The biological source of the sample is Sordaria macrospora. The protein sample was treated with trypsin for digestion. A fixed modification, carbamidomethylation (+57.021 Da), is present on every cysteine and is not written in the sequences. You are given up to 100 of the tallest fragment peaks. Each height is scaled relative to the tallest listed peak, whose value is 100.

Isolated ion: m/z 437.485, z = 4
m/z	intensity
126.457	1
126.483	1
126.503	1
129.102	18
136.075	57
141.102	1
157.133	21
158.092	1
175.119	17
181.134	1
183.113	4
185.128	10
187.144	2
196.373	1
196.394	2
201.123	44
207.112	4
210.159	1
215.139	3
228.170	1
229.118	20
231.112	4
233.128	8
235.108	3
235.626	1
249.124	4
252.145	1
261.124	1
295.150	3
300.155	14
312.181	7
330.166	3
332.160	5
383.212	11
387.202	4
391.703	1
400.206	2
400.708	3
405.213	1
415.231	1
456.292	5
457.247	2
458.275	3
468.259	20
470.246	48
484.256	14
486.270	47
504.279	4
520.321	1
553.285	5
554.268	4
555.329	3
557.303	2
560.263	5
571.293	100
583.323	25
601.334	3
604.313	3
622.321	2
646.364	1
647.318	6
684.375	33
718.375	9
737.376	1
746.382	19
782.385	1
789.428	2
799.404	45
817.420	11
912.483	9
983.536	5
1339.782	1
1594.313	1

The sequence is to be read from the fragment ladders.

The precursor sits at m/z 437.485 with charge 4+, so the neutral mass is 1745.911 Da.

The y ions, taken from the C-terminus, build up from water plus a proton (19.018):
y1 175.119: +156.101 = R
y2 312.181: +137.062 = H
y3 383.212: +71.031 = A
y4 470.246: +87.034 = S
y5 571.293: +101.047 = T
y6 684.375: +113.082 = L/I
y7 799.404: +115.029 = D
y8 912.483: +113.079 = L/I
y9 983.536: +71.053 = A
Delta (MH+ - last y): 763.38 = an unassigned stretch

b series, N-terminal end first, starting from the mass of a proton (1.007):
b ion 405.213: +404.206 = an unassigned stretch
b ion 504.279: +99.066 = V
b ion 601.334: +97.055 = P

b 601.334 plus y 983.536 differs from the neutral mass plus two protons by 163.06 = Y

These singly charged ions give only part of the sequence: [404.206]VPYALDLTSAHR. Mass does not tell L from I, so L stands for either.

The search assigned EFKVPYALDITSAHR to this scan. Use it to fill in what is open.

EFK accounts for the 404.206 gap (calc. 404.206).
Its calculated mass is 1745.910 Da, and the precursor gives 1745.911.

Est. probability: 99%
Ion assignments: 175.119 is y1 | 312.181 is y2 | 383.212 is y3 | 470.246 is y4 | 235.626 is y4++ | 571.293 is y5 | 684.375 is y6 | 799.404 is y7 | 400.206 is y7++ | 912.483 is y8 | 983.536 is y9 | 622.321 is y11++ | 405.213 is b3 | 504.279 is b4 | 601.334 is b5 | 718.375 is b13++ | 158.092 is y1-NH3 | 295.150 is y2-NH3 | 553.285 is y5-H2O | 554.268 is y5-NH3 | 782.385 is y7-NH3 | 387.202 is b3-H2O | 486.270 is b4-H2O | 583.323 is b5-H2O | 746.382 is b6-H2O | 817.420 is b7-H2O | 249.124 is a2 | 157.133 is internal-AL-CO | 185.128 is internal-AL | 187.144 is internal-IT-CO | 201.123 is internal-LD-CO | 207.112 is internal-YA-CO | 215.139 is internal-IT | 228.170 is internal-KV | 229.118 is internal-LD | 233.128 is internal-PY-CO | 235.108 is internal-YA | 261.124 is internal-PY | 300.155 is internal-ALD | 330.166 is internal-DIT | 332.160 is internal-PYA | 136.075 is Y immonium